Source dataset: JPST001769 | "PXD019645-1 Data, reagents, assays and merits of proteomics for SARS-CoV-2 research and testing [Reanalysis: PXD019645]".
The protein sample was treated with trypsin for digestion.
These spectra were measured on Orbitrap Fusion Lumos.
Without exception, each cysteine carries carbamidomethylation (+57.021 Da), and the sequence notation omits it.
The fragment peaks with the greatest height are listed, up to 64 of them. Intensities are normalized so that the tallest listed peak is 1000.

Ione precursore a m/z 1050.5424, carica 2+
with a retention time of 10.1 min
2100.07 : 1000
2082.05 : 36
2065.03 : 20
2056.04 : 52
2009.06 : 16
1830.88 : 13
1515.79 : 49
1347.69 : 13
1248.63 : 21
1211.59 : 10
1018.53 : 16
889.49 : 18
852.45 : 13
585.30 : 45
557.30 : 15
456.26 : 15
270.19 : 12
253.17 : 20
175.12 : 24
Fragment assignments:
175.12  y(1)
889.49  y(8)
1018.53  y(9)
1248.63  y(11)
1347.69  y(12)
1515.79  y(14)
1830.88  y(17)
270.19  b(2)
456.26  b(4)
585.30  b(5)
852.45  b(8)
1211.59  b(11)
253.17  b(2)-NH3
557.30  a(5)
2100.07  prec
Candidate sequences:
- IRGEEPAVTEETLCVGLAR, 0.90
Calculated mass: 2099.0681 Da | Precursor error: +1.0 ppm | Explained intensity: 91% | Cleavages seen: 8 of 18 | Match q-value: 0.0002 | Measured neutral mass: 2099.070 Da | Order not fixed by the main ion series: I1-R2, G3-E4, P6-A7, T9-E10, T12-A18